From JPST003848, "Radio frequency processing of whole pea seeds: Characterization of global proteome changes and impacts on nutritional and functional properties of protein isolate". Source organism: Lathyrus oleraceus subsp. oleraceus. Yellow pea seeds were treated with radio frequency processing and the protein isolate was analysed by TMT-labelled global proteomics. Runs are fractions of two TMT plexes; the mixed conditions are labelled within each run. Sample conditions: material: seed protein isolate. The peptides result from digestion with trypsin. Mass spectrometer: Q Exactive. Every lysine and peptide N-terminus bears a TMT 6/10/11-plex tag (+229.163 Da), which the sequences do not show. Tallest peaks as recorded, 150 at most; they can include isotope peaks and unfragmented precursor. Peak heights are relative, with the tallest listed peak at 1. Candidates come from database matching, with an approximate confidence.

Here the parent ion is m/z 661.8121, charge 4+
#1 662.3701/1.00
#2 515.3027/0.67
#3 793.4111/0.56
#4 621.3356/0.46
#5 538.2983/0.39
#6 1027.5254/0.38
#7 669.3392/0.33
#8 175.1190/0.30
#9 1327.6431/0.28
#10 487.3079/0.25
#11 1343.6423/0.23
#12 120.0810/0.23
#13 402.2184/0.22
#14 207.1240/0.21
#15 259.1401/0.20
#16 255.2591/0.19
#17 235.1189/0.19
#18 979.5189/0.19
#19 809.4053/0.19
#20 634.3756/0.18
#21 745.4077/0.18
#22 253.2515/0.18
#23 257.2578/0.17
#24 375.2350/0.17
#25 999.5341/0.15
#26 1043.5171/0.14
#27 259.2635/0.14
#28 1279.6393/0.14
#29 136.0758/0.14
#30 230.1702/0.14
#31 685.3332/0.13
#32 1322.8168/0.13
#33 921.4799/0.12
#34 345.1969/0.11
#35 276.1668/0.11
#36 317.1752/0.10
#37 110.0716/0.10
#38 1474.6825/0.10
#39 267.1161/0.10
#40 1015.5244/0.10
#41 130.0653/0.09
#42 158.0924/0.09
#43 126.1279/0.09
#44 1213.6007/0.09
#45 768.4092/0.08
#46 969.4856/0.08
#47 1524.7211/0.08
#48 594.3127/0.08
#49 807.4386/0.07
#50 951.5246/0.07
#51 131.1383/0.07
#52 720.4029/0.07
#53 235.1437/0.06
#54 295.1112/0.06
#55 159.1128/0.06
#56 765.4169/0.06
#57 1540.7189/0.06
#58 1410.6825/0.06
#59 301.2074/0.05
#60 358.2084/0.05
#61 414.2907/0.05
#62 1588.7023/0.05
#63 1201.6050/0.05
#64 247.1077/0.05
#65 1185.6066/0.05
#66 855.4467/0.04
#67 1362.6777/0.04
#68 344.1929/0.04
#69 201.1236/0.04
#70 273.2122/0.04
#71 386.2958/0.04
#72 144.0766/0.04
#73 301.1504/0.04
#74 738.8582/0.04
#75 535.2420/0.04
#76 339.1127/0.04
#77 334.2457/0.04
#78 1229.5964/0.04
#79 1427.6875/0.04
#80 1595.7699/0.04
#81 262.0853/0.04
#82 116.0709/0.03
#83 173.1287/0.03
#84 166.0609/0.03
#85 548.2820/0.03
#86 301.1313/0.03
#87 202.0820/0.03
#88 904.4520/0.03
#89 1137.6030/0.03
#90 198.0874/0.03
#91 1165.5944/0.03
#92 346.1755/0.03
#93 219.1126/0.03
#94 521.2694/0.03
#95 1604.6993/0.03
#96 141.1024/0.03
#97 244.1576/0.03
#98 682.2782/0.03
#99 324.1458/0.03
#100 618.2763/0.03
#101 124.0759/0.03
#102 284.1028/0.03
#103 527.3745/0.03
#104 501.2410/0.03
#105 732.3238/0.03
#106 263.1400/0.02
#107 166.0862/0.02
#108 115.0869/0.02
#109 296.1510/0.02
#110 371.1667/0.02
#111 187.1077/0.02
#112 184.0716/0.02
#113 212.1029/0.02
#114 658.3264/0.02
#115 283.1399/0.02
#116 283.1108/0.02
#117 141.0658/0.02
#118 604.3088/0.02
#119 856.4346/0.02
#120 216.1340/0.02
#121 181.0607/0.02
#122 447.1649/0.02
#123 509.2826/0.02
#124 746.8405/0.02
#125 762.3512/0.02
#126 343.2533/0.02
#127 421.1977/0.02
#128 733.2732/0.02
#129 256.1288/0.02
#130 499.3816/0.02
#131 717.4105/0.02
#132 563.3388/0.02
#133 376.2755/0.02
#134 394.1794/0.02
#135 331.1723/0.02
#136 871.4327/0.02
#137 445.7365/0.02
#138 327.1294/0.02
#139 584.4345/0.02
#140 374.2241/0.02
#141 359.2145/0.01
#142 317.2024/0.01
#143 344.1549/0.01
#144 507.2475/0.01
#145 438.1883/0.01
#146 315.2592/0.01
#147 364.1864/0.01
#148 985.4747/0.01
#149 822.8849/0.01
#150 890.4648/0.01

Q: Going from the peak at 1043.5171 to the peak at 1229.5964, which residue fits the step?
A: The residue matching the gap of 186.0793 is tryptophan (W), residue mass 186.0793.

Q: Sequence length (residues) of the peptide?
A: Residue count: 20.

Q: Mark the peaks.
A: 110.0716 = Imm-H; 120.0810 = Imm-F; 126.1279 = reporter; 131.1383 = reporter; 136.0758 = Imm-Y; 158.0924 = y1-NH3+; 175.1190 = y1+; 230.1702 = intact tag; 259.1401 = y2-NH3+; 276.1668 = y2+; 283.1399 = internal-NSV-H2O; 301.1504 = internal-NSV; 317.2024 = a1+; 345.1969 = b1+; 346.1755 = internal-YVT-H2O; 358.2084 = y3-NH3+; 359.2145 = y3-NH3+ M+1; 364.1864 = internal-YVT; 374.2241 = a2+; 375.2350 = y3+; 394.1794 = internal-VMY; 402.2184 = b2+; 421.1977 = internal-PHW; 438.1883 = internal-HWN; 447.1649 = internal-NM[Oxidation]NA; 487.3079 = a3+; 515.3027 = b3+; 521.2694 = y4-NH3+; 535.2420 = internal-PHWN; 538.2983 = y4+; 669.3392 = y5+; 682.2782 = internal-PHWNM[Oxidation]; 745.4077 = b5-CH4SO+; 768.4092 = y6+; 809.4053 = b5+; 855.4467 = y7+; 969.4856 = y8+; 979.5189 = b7-CH4SO+; 1015.5244 = a7+; 1043.5171 = b7+; 1165.5944 = b8-CH4SO+; 1201.6050 = a8+; 1229.5964 = b8+; 1279.6393 = b9-CH4SO+; 1343.6423 = b9+; 1540.7189 = b11-CH4SO+

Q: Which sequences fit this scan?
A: DGIFM[Oxidation]PHWNM[Oxidation]NANSVMYVTR, probability 0.98

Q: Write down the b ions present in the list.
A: b1, b2, b3, b5, b7, b8 and b9.

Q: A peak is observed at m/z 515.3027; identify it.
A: Identity of m/z 515.3027: b3+ - the first 3 residues (DGI), charge 1+.